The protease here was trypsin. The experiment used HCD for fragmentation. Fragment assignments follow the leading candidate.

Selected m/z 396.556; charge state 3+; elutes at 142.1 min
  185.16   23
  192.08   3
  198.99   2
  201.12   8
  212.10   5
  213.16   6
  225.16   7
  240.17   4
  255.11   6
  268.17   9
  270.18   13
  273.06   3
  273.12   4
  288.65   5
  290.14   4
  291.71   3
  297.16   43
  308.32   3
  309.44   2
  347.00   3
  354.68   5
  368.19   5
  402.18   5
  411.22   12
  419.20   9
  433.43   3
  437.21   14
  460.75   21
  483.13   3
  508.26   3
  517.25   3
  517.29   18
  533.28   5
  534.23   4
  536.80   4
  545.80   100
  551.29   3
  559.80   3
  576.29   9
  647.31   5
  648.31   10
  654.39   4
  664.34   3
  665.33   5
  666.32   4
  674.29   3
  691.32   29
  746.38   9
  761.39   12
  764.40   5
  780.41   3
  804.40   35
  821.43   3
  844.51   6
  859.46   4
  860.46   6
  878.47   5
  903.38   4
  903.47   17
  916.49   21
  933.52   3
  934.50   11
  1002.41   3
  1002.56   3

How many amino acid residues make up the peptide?
Peptide length = 10 residues.

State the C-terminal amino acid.
R, arginine.

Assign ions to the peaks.
- 290.14: y2 +DR
- 437.21: y3 +F
- 297.16: y4^2 +R
- 354.68: y5^2 +D
- 821.43: y6 +I
- 411.22: y6^2
- 460.75: y7^2 +V
- 517.29: y8^2 +L
- 545.80: y9^2 +G
- 268.17: b3 +PGL
- 273.12: y2-NH3
- 419.20: y3-H2O
- 576.29: y4-NH3
- 288.65: y4-NH3^2
- 691.32: y5-NH3
- 804.40: y6-NH3
- 903.47: y7-NH3
- 536.80: y9-H2O^2
- 240.17: a3
- 185.16: int LV-CO
- 213.16: int LV
- 270.18: int GLV
- 534.23: int DRFD

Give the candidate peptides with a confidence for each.
  PGLVIDRFDR, probability 99%